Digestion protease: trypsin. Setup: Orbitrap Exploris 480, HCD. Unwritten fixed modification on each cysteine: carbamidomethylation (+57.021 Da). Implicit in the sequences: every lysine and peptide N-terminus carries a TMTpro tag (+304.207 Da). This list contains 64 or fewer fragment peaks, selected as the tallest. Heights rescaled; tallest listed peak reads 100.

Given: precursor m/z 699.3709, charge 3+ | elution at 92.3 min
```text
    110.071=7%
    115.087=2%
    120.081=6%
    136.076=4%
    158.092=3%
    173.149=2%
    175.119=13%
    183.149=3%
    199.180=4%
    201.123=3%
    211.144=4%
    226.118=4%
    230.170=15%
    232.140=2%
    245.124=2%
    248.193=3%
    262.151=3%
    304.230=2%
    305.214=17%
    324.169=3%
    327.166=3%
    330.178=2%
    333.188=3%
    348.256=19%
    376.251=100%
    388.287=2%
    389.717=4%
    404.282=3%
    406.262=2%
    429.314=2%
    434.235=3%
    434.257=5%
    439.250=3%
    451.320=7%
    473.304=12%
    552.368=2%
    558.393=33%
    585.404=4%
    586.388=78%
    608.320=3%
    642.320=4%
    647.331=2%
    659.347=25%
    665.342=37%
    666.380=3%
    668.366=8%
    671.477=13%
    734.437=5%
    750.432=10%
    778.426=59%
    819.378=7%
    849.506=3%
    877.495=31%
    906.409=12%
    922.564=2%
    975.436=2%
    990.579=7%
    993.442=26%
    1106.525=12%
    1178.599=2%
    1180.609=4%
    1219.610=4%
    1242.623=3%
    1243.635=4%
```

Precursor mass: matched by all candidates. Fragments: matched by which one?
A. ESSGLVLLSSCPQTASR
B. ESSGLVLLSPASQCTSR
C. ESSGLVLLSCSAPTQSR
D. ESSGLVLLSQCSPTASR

ESSGLVLLSSCPQTASR, choice A. b and y ion matches: 17 for A, 12 for B, 14 for C and 14 for D.

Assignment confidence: 0.99
Fragment matches: 158.092: y1-NH3, 175.119: y1, 245.124: y2-NH3, 262.151: y2, 305.214: tag ion, 327.166: internal PQT, 330.178: y6^2+, 333.188: y3, 406.262: a1, 434.235: y4, 434.257: b1, 608.320: b3, 642.320: y6-NH3, 647.331: b4-H2O, 659.347: y6, 665.342: b4, 750.432: a5, 778.426: b5, 819.378: y7, 877.495: b6, 906.409: y8, 975.436: y9-H2O, 990.579: b7, 993.442: y9, 1106.525: y10, 1219.610: y11